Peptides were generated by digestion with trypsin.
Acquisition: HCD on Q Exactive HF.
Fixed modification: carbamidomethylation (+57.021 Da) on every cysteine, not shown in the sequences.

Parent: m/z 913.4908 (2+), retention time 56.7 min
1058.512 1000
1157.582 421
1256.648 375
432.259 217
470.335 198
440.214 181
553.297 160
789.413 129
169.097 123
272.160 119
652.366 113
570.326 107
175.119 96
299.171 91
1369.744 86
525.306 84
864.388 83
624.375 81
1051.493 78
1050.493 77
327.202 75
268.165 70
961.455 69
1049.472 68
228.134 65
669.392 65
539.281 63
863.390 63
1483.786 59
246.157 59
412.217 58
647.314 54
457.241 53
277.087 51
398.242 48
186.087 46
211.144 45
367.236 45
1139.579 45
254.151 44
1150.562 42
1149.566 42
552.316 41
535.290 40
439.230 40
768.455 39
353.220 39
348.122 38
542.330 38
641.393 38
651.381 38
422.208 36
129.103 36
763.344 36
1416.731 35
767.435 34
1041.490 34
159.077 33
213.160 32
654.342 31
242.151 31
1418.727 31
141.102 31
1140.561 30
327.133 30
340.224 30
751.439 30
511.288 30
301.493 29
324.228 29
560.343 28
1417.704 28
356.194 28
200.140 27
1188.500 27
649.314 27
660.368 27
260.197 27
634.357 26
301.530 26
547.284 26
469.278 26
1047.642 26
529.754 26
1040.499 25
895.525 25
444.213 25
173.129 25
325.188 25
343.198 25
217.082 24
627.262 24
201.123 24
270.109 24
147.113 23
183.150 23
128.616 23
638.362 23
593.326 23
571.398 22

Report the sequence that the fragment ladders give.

A precursor at m/z 913.4908 with charge 2+ means a neutral mass of 1824.967 Da.

y ladder (C-terminus first), start = water + proton (19.018):
y1 175.119: +156.101 = R
y? 432.259: +257.140 = a gap that may be E + K, or R + T (this step gives no order)
y? 547.284: +115.025 = D
y? 660.368: +113.084 = L/I
y? 789.413: +129.045 = E
y? 961.455: +172.042 = a gap that may be D + G (this step gives no order)
y? 1058.512: +97.057 = P
y? 1157.582: +99.070 = V
y? 1256.648: +99.066 = V
y? 1369.744: +113.096 = L/I
y? 1483.786: +114.042 = N
Gap from the last y ion to MH+: 342.19 = a gap that may be R + W (this step gives no order)

Stepping through the b ions from the N-terminus, beginning from a proton (1.007):
b2 159.077: +158.070 = a gap that may be A + S, or G + T (this step gives no order)
b3 272.160: +113.083 = L/I
b4 343.198: +71.038 = A
b5 457.241: +114.043 = N
b6 570.326: +113.085 = L/I
b7 669.392: +99.066 = V
b8 768.455: +99.063 = V

Combined: [158.070]LANLVVP[172.042]ELD[257.140]R. These steps give only the mass of each gap. Mass does not tell L from I, so L stands for either.

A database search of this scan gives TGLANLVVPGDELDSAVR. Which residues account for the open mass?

TG accounts for the 158.070 gap (calc. 158.069).
GD accounts for the 172.042 gap (calc. 172.048).
SAV accounts for the 257.140 gap (calc. 257.138).
The peptide's calculated mass is 1824.958 Da.

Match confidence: confident
Fragment annotation: 159.077 is b2, 175.119 is y1, 186.087 is int(AN), 200.140 is int(NL-CO), 213.160 is int(LV), 228.134 is int(NL), 242.151 is int(GLA), 254.151 is b3-H2O, 270.109 is int(PGD), 272.160 is b3, 299.171 is int(LAN), 325.188 is b4-H2O, 327.202 is int(NLV), 343.198 is b4, 353.220 is int(VVPG), 356.194 is int(GLAN), 398.242 is int(ANLV), 432.259 is y4, 439.230 is b5-H2O, 440.214 is b5-NH3, 457.241 is b5, 529.754 is y10++, 542.330 is a6, 547.284 is y5, 552.316 is b6-H2O, 553.297 is b6-NH3, 570.326 is b6, 627.262 is int(PGDELD), 651.381 is b7-H2O, 652.366 is b7-NH3, 660.368 is y6, 669.392 is b7, 751.439 is b8-NH3, 768.455 is b8, 789.413 is y7, 961.455 is y9, 1040.499 is y10-H2O, 1041.490 is y10-NH3, 1058.512 is y10, 1139.579 is y11-H2O, 1140.561 is y11-NH3, 1157.582 is y11, 1256.648 is y12, 1369.744 is y13, 1483.786 is y14